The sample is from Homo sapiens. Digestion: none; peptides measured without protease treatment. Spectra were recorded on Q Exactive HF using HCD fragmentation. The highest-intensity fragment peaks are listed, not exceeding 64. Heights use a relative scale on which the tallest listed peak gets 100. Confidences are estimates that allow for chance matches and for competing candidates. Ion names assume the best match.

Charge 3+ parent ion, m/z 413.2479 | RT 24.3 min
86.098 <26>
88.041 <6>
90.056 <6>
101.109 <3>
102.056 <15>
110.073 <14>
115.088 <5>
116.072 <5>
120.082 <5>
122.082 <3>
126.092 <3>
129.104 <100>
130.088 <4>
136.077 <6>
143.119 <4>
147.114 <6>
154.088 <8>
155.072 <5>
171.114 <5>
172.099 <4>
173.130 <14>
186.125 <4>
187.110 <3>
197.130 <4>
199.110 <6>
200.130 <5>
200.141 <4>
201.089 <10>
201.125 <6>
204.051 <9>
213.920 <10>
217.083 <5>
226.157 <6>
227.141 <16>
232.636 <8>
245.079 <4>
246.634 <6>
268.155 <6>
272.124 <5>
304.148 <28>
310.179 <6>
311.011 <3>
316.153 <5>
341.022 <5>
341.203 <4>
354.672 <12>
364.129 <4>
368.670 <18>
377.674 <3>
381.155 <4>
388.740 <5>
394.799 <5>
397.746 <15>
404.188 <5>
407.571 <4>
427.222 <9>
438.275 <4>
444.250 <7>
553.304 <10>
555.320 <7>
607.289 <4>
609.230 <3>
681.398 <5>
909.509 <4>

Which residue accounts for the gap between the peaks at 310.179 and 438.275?
Measured gap 128.096 versus residue mass 128.095: a match to lysine (K).

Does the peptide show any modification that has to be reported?
No modifications to list.

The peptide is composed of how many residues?
Peptide length = 10 residues.

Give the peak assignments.
* 86.098 = immonium L/I
* 88.041 = immonium D
* 101.109 = a1
* 129.104 = y1-H2O
* 130.088 = y1-NH3
* 136.077 = immonium Y
* 147.114 = y1
* 199.110 = b2-NH3
* 310.179 = y2
* 316.153 = internal SID
* 341.203 = y5^2+
* 388.740 = y6-H2O^2+
* 397.746 = y6^2+
* 407.571 = parent-NH3^3+
* 427.222 = b4-NH3
* 438.275 = y3
* 444.250 = b4
* 553.304 = y4
* 555.320 = y9^2+
* 681.398 = y5
* 909.509 = y7

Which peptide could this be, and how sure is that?
KSIDLKDKYK
Estimated confidence: almost certain

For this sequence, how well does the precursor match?
A theoretical m/z of 413.2432 puts the error at +11.4 ppm.

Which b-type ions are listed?
b4.